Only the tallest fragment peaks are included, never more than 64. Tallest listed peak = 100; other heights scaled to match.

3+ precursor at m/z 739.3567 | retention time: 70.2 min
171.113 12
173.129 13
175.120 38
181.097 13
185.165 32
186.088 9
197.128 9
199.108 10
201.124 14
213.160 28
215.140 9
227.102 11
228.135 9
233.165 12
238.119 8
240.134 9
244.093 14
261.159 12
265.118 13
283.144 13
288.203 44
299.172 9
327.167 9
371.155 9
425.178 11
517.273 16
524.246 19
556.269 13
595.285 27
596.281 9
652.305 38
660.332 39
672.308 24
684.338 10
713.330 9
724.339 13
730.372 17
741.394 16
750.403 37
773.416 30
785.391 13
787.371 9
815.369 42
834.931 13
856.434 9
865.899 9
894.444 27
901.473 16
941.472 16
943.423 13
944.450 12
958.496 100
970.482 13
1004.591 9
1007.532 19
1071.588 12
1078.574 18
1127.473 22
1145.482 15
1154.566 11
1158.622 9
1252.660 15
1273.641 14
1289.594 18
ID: HSAEVAGYQDSIGQLE[Methyl]NDLR 90%
Modified residues: methylation on E16
Theoretical neutral mass: 2215.0505 Da
Matched intensity: 54%
Bond coverage: 15 of 19
Residues whose order the peaks leave open: H1-E4, N17-D18
Annotation: 171.11 internal VA; 173.13 internal SI-CO; 175.12 y1; 186.09 internal GQ; 201.12 internal SI; 228.14 internal VAG; 244.09 internal QD; 288.20 y2; 299.17 internal IGQ; 425.18 b4; 517.27 y4; 524.25 b5; 595.29 b6; 652.31 b7; 660.33 y5; 713.33 b14-H2O(2+); 773.42 y6; 787.37 a8; 815.37 b8; 901.47 y7; 941.47 y8-NH3; 943.42 b9; 958.50 y8; 1071.59 y9; 1127.47 b11-H2O; 1145.48 b11; 1158.62 y10; 1273.64 y11

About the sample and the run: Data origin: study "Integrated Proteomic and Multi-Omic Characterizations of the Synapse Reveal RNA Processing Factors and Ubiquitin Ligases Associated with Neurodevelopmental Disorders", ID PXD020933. The study covers Homo sapiens and Mus musculus. PSD fractionation (sucrose/Triton/deoxycholate) or antibody immunoprecipitation from cortex lysate; SDS-PAGE, gel slices trypsin-digested, peptides extracted, stage-tip desalting; nanoLC (EASY-nLC1200) on Q Exactive Plus Orbitrap. Sample conditions: strain: hiPSC-derived induced neurons; material: induced neurons; time: 3 weeks; extract: postsynaptic density fraction. The sample was digested using trypsin. Method used for fragmentation: HCD.